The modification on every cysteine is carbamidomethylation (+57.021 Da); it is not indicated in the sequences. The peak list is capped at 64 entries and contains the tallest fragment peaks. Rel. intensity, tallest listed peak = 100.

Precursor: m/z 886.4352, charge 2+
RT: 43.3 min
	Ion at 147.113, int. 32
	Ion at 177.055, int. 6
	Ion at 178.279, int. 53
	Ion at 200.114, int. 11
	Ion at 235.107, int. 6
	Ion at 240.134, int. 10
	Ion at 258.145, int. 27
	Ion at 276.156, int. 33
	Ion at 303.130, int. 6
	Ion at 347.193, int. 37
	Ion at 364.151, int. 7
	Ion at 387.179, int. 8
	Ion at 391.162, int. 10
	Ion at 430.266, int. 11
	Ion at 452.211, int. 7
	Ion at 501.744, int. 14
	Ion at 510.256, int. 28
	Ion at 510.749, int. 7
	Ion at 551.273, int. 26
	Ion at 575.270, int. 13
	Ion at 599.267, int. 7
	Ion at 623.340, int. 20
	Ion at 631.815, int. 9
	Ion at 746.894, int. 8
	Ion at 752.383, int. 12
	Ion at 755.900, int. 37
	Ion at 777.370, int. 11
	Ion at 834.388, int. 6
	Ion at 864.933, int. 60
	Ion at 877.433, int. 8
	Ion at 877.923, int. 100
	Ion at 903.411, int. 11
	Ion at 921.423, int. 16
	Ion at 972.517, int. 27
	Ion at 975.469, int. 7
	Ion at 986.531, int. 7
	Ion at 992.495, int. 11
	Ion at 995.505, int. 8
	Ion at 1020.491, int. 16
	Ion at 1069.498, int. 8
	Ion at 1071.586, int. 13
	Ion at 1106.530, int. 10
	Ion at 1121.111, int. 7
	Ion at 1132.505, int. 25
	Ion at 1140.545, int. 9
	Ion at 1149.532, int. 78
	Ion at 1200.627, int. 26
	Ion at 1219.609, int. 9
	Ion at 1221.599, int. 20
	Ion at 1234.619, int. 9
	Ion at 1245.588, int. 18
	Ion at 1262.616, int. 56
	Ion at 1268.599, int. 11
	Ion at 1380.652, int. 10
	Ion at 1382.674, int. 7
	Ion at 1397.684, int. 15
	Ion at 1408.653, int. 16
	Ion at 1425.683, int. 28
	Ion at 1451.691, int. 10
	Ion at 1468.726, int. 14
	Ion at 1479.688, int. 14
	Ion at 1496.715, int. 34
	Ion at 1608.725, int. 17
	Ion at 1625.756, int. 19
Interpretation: (carb)-RFGFPEGSVELYAEK [low]
Precursor neutral mass: 1770.856 Da
Assignments:
mz,ion
147.113,y1
200.114,b1
235.107,internal YA
258.145,y2-H2O
276.156,y2
347.193,y3
364.151,internal YAE
387.179,b3-NH3
452.211,b8-H2O²⁺
501.744,b9-H2O²⁺
510.256,y4
510.749,b9²⁺
551.273,b4
575.270,b10²⁺
599.267,internal PEGSVE
623.340,y5
631.815,b11²⁺
752.383,y6
777.370,b6
834.388,b7
877.433,precursor-H2O²⁺
877.923,precursor-NH3²⁺
903.411,b8-H2O
921.423,b8
992.495,a9
995.505,y9
1020.491,b9
1106.530,y10-H2O
1132.505,b10-NH3
1149.532,b10
1221.599,y11
1234.619,a11
1245.588,b11-NH3
1262.616,b11
1397.684,a12
1408.653,b12-NH3
1425.683,b12
1468.726,a13
1479.688,b13-NH3
1496.715,b13
1608.725,b14-NH3
1625.756,b14

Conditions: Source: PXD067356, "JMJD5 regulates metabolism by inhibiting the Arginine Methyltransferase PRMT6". The study's record names Homo sapiens and Mus musculus. The enzyme used for digestion was trypsin. Which instrument and fragmentation? Orbitrap Fusion Lumos and HCD.